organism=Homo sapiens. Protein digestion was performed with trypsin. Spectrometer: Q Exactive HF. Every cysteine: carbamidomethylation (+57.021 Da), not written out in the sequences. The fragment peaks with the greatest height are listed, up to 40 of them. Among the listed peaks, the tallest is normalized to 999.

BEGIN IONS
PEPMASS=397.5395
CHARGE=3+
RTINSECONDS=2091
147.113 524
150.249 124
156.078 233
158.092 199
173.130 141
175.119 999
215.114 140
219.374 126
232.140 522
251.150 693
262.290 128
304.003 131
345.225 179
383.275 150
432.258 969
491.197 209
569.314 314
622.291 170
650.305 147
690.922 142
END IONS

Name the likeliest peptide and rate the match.
QENHLHSLGR, secure

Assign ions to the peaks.
- 158.092: y1-NH3
- 175.119: y1
- 215.114: y2-NH3
- 232.140: y2
- 251.150: internal HL
- 345.225: y3
- 432.258: y4
- 491.197: b4-H2O
- 569.314: y5
- 622.291: b5

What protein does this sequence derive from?
Isoform 3 of Ligand-dependent corepressor (LCOR, Q96JN0-3), residues 392 to 401.

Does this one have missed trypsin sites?
Missed cleavages: none.

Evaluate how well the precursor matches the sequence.
Calculation gives m/z 397.5390, hence an error of +1.2 ppm.